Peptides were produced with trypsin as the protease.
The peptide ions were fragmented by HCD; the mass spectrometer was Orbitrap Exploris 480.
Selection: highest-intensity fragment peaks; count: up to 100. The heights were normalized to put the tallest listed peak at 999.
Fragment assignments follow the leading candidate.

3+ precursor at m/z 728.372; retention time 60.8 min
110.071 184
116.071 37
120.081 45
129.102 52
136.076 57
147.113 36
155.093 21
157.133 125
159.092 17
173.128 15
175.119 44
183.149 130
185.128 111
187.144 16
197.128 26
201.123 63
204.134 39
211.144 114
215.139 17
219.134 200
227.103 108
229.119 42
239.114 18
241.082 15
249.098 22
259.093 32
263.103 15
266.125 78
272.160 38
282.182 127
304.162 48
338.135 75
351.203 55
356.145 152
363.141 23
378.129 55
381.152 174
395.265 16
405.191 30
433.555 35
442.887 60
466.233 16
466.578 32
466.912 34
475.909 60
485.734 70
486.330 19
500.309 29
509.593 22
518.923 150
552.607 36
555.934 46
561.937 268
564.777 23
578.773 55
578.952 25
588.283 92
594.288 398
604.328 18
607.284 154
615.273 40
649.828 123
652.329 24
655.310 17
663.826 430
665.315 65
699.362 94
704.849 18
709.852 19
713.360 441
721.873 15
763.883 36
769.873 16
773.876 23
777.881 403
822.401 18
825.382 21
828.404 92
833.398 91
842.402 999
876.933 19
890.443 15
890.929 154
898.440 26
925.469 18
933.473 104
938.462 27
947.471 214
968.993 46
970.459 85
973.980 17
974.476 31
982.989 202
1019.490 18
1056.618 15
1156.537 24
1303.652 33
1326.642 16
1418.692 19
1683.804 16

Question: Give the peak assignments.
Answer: 110.071 = imm. H, 157.133 = int LA-CO, 159.092 = imm. W, 183.149 = int PL-CO, 185.128 = int LA, 201.123 = y2-H2O, 211.144 = int PL, 219.134 = y2, 227.103 = int EP, 229.119 = int VE, 241.082 = int EE-H2O, 249.098 = b2-NH3, 259.093 = int EE, 266.125 = b2, 272.160 = y3-H2O, 282.182 = int PLA, 338.135 = int EEP-H2O, 356.145 = int EEP, 363.141 = b3-H2O, 381.152 = b3, 395.265 = int PLAL, 485.734 = b8(2+), 500.309 = y5, 578.773 = b9(2+), 607.284 = b10(2+), 655.310 = b11-NH3(2+), 663.826 = b11(2+), 665.315 = b5, 704.849 = b12-NH3(2+), 713.360 = b12(2+), 777.881 = b13(2+), 833.398 = b7, 842.402 = b14(2+), 890.929 = b15(2+), 938.462 = b16-H2O(2+), 947.471 = b16(2+), 970.459 = b8, 973.980 = b17-H2O(2+), 974.476 = b17-NH3(2+), 982.989 = b17(2+), 1156.537 = b9, 1326.642 = b11, 1683.804 = b14

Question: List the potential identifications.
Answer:
* HQDQRPAHWGLVEEPLALS: 99%